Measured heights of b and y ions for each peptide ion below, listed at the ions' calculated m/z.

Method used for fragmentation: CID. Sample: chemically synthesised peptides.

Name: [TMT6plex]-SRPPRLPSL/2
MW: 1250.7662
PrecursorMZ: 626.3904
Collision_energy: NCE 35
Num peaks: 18
219.13 1 y2
316.19 7 y3
317.20 5 b1
334.21 2 b4(2+)
390.24 2 y7(2+)
412.26 15 b5(2+)
429.27 4 y4
468.29 12 y8(2+)
473.30 28 b2
517.33 4 b7(2+)
560.84 48 b8(2+)
570.36 100 b3
585.37 3 y5
667.41 2 b4
682.42 3 y6
779.48 64 y7
823.51 3 b5
935.58 1 y8

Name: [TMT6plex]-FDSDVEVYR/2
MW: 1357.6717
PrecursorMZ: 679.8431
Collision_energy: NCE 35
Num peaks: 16
338.18 4 y2
377.24 9 b1
437.25 33 y3
491.73 3 y8(2+)
492.27 56 b2
566.29 3 y4
579.30 4 b3
665.36 100 y5
694.32 93 b4
780.39 4 y6
793.39 15 b5
867.42 60 y7
922.44 59 b6
982.45 13 y8
1021.50 32 b7
1184.57 17 b8

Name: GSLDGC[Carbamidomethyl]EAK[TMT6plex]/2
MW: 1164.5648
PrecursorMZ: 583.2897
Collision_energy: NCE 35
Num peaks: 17
258.14 3 b3
368.70 6 y4(2+)
373.17 13 b4
376.28 100 y1
397.21 3 y5(2+)
430.19 6 b5
447.31 93 y2
454.72 12 y6(2+)
511.26 30 y7(2+)
554.78 11 y8(2+)
576.36 75 y3
590.22 3 b6
719.27 18 b7
736.39 30 y4
790.30 18 b8
793.41 52 y5
908.43 25 y6

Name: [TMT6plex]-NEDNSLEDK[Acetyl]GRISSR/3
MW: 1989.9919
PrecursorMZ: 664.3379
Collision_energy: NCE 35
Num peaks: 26
262.15 1 y2
338.20 1 y6(2+)
344.21 4 b1
349.18 5 y3
423.25 100 y7(2+)
462.27 8 y4
473.26 7 b2
480.76 12 y8(2+)
545.29 1 y9(2+)
588.28 34 b3
601.83 4 y10(2+)
645.34 2 y11(2+)
687.32 1 b10(2+)
702.33 44 b4
759.88 6 y13(2+)
765.37 11 b11(2+)
789.36 14 b5
821.92 2 b12(2+)
824.40 3 y14(2+)
845.50 5 y7
865.43 3 b13(2+)
902.44 7 b6
908.95 15 b14(2+)
960.52 1 y8
1031.48 10 b7
1146.51 28 b8

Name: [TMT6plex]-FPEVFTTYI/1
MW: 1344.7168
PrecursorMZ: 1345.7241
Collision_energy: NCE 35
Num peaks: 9
377.24 5 b1
603.33 46 b3
644.33 3 y5
702.40 50 b4
849.47 68 b5
950.52 63 b6
969.49 20 y8
1051.57 78 b7
1214.63 100 b8

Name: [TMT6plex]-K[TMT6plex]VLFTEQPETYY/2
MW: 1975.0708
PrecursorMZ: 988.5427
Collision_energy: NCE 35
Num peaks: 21
446.19 2 y3
575.23 2 y4
587.43 8 b1
588.87 12 b6(2+)
652.90 63 b7(2+)
672.29 27 y5
686.50 8 b2
701.43 4 b8(2+)
765.95 39 b9(2+)
799.58 15 b3
800.35 6 y6
816.47 74 b10(2+)
898.01 31 b11(2+)
946.65 17 b4
1030.44 1 y8
1047.70 9 b5
1176.74 27 b6
1177.50 13 y9
1304.80 100 b7
1530.89 4 b9
1631.94 1 b10

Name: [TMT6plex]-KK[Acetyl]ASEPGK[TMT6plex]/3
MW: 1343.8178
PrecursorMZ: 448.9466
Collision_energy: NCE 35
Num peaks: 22
217.15 1 y2(2+)
264.69 6 b2(2+)
265.68 100 y3(2+)
300.21 15 b3(2+)
330.20 4 y4(2+)
343.72 5 b4(2+)
373.72 2 y5(2+)
376.28 10 y1
408.24 62 b5(2+)
409.23 33 y6(2+)
433.30 22 y2
456.77 2 b6(2+)
485.28 3 b7(2+)
494.29 1 y7(2+)
528.37 5 b2
530.35 86 y3
599.41 8 b3
659.39 2 y4
686.44 3 b4
746.42 1 y5
815.48 28 b5
817.46 3 y6

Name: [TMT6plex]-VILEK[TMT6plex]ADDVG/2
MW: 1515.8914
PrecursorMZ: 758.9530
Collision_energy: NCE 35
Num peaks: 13
329.24 7 b1
442.32 5 b2
521.36 4 b5(2+)
555.41 3 b3
556.88 4 b6(2+)
614.39 25 b7(2+)
671.90 100 b8(2+)
684.45 6 b4
721.44 16 b9(2+)
833.46 4 y6
962.50 3 y7
1075.58 4 y8
1188.67 7 y9